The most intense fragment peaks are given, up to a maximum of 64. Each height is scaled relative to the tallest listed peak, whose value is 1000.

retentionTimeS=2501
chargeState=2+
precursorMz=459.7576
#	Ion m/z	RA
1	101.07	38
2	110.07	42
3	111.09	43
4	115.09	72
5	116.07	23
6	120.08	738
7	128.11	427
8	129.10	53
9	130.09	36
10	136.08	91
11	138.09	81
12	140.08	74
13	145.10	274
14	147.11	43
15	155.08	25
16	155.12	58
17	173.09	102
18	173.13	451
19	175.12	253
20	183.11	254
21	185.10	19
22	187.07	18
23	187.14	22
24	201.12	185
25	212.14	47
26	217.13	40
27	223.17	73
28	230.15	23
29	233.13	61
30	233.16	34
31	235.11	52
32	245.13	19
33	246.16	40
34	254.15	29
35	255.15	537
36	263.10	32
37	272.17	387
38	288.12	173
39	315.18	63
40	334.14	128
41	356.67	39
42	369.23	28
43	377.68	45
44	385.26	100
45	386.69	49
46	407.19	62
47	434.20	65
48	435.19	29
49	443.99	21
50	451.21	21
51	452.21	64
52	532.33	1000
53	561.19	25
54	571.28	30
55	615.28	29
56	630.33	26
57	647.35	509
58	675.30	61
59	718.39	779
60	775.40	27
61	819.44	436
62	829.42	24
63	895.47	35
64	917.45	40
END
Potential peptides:
1) VTADFIPR (prob. 99%)
Mods: none | Formula: C42H67N11O12 | Mass error: +3.9 ppm | Explained intensity: 70% | From protein: 2',3'-cyclic-nucleotide 2'-phosphodiesterase/3'-nucleotidase (HMPREF9195_00555, A0AA87TFS9) | Position in protein: 372-379 | Measured neutral mass: 917.501 Da | Residues the ladder does not order: A3-D4
Identified fragments: 532.33 -> y4, 718.39 -> y6, 120.08 -> imm(F), 255.15 -> y2-NH3, 173.13 -> a2, 819.44 -> y7, 272.17 -> y2, 145.10 -> internal TA-CO, 183.11 -> b2-H2O, 175.12 -> y1, 201.12 -> b2, 288.12 -> internal TAD, 334.14 -> internal ADF, 173.09 -> internal TA, 385.26 -> y3, 315.18 -> y5-H2O^2+, 235.11 -> internal DF-CO, 263.10 -> internal DF, 254.15 -> b3-H2O, 435.19 -> internal TADF, 630.33 -> y5-NH3, 155.08 -> internal TA-H2O, 187.07 -> internal AD

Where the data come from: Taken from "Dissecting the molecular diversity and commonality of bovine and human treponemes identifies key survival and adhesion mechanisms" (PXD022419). Sample conditions: material: cell pellet. enzyme=trypsin. Spectrometer: Q Exactive.